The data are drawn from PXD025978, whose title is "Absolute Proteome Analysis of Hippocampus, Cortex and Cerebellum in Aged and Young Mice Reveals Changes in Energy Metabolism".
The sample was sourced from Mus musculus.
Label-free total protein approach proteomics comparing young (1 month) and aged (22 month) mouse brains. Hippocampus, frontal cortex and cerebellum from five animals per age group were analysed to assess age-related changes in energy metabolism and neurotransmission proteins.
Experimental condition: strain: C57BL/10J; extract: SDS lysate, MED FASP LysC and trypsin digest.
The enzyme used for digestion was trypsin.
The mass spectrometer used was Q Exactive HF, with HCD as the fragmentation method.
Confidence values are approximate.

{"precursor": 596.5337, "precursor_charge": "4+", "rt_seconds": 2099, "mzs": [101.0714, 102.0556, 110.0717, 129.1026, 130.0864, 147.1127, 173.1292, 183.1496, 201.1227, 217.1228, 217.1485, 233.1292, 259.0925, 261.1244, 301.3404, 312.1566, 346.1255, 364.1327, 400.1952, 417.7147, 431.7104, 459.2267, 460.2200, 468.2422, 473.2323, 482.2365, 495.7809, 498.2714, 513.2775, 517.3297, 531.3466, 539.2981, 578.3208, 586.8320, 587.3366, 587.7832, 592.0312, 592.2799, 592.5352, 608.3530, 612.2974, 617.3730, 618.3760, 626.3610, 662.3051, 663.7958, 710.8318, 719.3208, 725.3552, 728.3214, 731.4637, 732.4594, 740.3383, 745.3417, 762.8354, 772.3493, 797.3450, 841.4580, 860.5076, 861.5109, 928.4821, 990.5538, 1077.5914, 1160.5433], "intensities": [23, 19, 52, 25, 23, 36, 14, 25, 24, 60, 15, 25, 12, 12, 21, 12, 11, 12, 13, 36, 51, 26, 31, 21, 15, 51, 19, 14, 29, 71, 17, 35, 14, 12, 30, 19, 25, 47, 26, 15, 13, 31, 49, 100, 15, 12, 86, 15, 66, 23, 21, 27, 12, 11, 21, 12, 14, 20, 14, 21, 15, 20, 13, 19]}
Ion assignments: {"y1 +K": 147.1127, "y5": 626.3610, "y7 +SQ": 841.4580, "y8 +S": 928.4821, "y10 +CE": 1160.5433, "y11 2+ +Y": 662.3051, "y12 2+ +P": 710.8318, "b4": 400.1952, "b5 +L": 513.2775, "b7 +PD": 725.3552, "b8 2+ +H": 431.7104, "b9 2+ +T": 482.2365, "b11 2+ +PY": 612.2974, "b12 2+ +C": 663.7958, "b13 2+ +E": 728.3214, "y1-H2O": 129.1026, "y1-NH3": 130.0864, "y5-H2O": 608.3530, "b9-H2O 2+": 473.2323, "b13-H2O 2+": 719.3208, "b14-H2O 2+": 762.8354, "parent-H2O 4+": 592.0312, "parent-NH3 4+": 592.2799, "int. PY-CO": 233.1292, "int. PY": 261.1244, "int. PYC": 364.1327, "imm(Q)": 101.0714, "imm(E)": 102.0556, "imm(H)": 110.0717, "parent-NH3 4+ isotope": 592.5352}
Sequences that fit:
  RGDALPDHTPYCESSQPRPEK (99%)
Mods: none
Theoretical neutral mass: 2382.1023 Da
Precursor error: +1.4 ppm
Explained intensity: 54%
Backbone bonds with an ion: 12 of 20
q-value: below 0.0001
Taxon: Mus musculus
Observed mass: 2382.106 Da